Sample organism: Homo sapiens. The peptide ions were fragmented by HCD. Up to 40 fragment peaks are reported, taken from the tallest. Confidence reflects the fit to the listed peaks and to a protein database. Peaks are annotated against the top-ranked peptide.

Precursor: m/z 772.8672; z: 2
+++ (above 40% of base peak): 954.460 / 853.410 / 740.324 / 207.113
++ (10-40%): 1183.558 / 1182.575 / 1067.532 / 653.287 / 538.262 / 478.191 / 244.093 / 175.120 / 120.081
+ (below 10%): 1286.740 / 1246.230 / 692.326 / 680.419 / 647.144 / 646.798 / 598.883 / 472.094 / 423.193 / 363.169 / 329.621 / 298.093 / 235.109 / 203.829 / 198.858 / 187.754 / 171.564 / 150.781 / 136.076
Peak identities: immonium F (120.081) | y1 (175.120) | a2 (207.113) | b2 (235.109) | int. QD (244.093) | b3 (363.169) | b4 (478.191) | y4 (538.262) | y11-H2O++ (646.798) | y5 (653.287) | b6 (692.326) | y6 (740.324) | y7 (853.410) | y8 (954.460) | y9 (1067.532) | y10 (1182.575)
Top hit: SFQDITLSDFTDR
Confidence: 0.99
Chemical formula: C67H101N17O25 | Monoisotopic mass: 1543.7155 Da | Precursor error: +2.8 ppm | Protein match: Indolethylamine N-methyltransferase (INMT, O95050) | Position in protein: 77-89 | Species: Homo sapiens